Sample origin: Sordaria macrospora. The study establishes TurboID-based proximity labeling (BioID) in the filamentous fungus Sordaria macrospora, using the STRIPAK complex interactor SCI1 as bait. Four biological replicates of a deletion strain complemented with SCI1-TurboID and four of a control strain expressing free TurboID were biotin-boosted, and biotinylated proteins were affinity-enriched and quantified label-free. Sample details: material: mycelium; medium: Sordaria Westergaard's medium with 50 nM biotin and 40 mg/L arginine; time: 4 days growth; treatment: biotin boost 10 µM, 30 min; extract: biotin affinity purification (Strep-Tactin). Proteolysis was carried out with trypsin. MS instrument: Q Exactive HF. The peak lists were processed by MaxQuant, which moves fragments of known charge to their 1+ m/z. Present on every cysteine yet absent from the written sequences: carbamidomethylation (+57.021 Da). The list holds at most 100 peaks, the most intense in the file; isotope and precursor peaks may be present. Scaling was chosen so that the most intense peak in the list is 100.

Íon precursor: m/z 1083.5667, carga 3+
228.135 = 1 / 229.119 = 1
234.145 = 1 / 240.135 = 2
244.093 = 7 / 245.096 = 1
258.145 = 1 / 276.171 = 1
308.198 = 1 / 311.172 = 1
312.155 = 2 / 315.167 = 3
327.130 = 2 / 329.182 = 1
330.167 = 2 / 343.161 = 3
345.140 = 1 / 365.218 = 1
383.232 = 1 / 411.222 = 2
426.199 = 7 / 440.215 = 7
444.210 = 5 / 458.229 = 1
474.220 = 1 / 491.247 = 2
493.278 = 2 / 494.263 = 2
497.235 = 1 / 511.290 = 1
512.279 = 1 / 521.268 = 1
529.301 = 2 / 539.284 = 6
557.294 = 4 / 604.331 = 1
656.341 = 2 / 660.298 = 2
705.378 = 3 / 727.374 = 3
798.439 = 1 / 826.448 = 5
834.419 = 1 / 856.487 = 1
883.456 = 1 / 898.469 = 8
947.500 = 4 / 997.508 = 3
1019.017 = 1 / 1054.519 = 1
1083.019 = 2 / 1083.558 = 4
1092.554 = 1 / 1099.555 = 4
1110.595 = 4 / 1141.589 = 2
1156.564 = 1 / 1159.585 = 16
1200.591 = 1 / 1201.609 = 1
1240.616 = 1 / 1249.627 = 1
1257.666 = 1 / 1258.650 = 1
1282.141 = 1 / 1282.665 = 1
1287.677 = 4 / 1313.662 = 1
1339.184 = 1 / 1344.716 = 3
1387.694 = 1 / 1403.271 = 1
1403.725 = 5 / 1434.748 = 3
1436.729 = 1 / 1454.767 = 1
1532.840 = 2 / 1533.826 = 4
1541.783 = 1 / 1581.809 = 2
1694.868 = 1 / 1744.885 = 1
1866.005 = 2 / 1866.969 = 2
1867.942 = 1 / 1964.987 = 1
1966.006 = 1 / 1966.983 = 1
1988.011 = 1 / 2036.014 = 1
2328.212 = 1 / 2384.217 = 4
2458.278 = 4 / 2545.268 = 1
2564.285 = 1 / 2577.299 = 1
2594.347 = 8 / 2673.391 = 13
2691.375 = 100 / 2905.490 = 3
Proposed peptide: DAGVTLPPLGQYAVGNLFFKPDLETLQESK selected as M+1 (confidence 90%)
PTMs: none
Formula: C149H231N35O46
Calculated mass: 3246.6812 Da
Intensity explained: 35%
Backbone bonds with an ion: 16 of 29
From protein: Glutamate synthase [NADH] (SMACR_02431, A0A8S8ZNE8)
Protein positions: 115-144
Protein's organism: Sordaria macrospora
Measured neutral mass: 3247.678 Da (M+1 peak)
Order not shown by the fragments: D1-G3, P8-L9, G10-L17, P21-D22, Q27-E28, S29-K30
Peak annotations: int(NL) at 228.135, int(DL) at 229.119, y2 at 234.145, int(GVT-18) at 240.135, b3 at 244.093, b3 isotope at 245.096, int(GVT) at 258.145, int(FK) at 276.171, int(LPP) at 308.198, a4 at 315.167, int(QES-18) at 327.130, int(AGVT) at 329.182, b4 at 343.161, int(QES) at 345.140, int(PPLG) at 365.218, b5-18 at 426.199, b5 at 444.210, y4-17 at 474.220, y4 at 491.247, int(PPLGQ) at 493.278, a6 at 529.301, b6-18 at 539.284, b6 at 557.294, y5 at 604.331, int(PPLGQY) at 656.341, y6 at 705.378, y7 at 834.419, y8 at 947.500, y10 at 1159.585, y11 at 1287.677, y12 at 1434.748, y13 at 1581.809, y21 at 2384.217, y23 at 2594.347, y24-18 at 2673.391